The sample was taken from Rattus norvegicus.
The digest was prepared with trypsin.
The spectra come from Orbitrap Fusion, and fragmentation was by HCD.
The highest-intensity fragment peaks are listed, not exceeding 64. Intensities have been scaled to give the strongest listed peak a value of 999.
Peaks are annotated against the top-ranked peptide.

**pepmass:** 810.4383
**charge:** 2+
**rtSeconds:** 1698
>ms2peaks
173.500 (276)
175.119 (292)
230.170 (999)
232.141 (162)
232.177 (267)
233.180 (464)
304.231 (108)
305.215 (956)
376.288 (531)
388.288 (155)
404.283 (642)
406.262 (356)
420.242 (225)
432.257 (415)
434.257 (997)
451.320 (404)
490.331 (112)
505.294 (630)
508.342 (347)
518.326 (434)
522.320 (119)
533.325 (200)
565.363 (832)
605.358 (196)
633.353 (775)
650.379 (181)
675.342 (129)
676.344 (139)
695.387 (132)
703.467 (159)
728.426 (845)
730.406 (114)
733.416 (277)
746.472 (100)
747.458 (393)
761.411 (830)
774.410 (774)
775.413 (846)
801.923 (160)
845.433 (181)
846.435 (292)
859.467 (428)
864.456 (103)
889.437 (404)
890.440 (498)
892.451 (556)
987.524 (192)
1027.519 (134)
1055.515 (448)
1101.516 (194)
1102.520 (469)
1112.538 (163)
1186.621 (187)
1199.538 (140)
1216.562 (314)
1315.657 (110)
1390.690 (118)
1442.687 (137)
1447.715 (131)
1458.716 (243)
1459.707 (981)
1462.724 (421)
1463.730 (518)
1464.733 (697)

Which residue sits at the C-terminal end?
Lysine, i.e. K.

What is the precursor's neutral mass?
Computed: 1618.862 Da. Method: (m/z − 1.00728) × 2.

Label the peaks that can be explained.
305.215  intact tag
406.262  a1
434.257  b1
451.320  y1
490.331  y2-H2O
505.294  b2
508.342  y2
565.363  y3
605.358  a3
633.353  b3
728.426  y4
733.416  a4
761.411  b4
801.923  precursor-NH3++
859.467  y5
864.456  a5
892.451  b5
987.524  y6
1027.519  a6
1055.515  b6
1112.538  b7
1186.621  y8

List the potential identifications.
[+304.2071]-EAQQMYGGK[+304.2071], near certain, 99%

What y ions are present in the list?
y1, y2, y3, y4, y5, y6 and y8.

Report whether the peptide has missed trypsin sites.
The peptide contains none.